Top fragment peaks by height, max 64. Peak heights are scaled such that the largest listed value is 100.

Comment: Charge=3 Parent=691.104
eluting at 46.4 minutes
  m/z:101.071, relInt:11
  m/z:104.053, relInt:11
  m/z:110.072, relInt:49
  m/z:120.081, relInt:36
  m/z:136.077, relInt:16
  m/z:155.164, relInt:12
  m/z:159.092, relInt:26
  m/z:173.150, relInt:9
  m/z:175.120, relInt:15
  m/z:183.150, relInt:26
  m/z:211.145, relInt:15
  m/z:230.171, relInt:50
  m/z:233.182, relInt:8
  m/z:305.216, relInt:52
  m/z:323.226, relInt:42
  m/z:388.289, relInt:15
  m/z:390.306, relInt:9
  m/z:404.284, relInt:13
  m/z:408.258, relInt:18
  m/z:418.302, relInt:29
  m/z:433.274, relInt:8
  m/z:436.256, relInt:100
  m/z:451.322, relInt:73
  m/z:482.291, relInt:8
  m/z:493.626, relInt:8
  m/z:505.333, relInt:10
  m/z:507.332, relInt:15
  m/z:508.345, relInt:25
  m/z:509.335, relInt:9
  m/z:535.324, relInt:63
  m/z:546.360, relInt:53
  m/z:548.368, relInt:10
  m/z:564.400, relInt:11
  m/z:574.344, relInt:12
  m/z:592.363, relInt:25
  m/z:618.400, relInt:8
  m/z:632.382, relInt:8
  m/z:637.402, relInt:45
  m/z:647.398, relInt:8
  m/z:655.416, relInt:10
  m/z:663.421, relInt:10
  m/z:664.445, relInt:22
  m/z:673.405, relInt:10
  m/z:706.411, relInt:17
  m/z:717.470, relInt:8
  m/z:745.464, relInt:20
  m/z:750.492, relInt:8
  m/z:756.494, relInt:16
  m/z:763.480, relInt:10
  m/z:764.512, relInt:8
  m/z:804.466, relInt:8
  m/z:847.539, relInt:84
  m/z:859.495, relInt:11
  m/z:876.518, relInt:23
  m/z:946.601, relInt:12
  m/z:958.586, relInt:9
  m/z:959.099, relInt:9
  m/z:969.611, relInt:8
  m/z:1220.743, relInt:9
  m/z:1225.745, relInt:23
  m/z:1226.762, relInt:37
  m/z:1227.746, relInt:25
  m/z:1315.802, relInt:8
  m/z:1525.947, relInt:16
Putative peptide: [TMTpro]-LQPIVNLLPDK[TMTpro]GR (confidence 99%)
Mods: a TMTpro tag on the N-terminus and a TMTpro tag on K11 | Monoisotopic mass: 2070.2810 Da | Matched intensity: 20% | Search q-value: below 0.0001 | Organism: Mus musculus | Neutral mass: 2070.290 Da
Assigned peaks:
mz,ion
175.120,y1
664.445,y3
876.518,y5
1315.802,y9
1525.947,y11
763.480,y11++
418.302,b1
546.360,b2
756.494,b4
969.611,b6
859.495,y5-NH3
390.306,a1
101.071,imm. Q
305.216,tag ion

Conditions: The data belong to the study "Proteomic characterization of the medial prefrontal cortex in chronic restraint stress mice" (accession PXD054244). The sample was taken from Mus musculus. Medial prefrontal cortex lysed in SDS buffer with protease inhibitors, reduced with DTT, alkylated with iodoacetamide, acetone precipitated, digested, TMT labelled; LC-MS/MS on Orbitrap Fusion Lumos. Sample details: material: medial prefrontal cortex. Peptides were produced with trypsin as the protease. What were the spectra measured on? Orbitrap Fusion Lumos.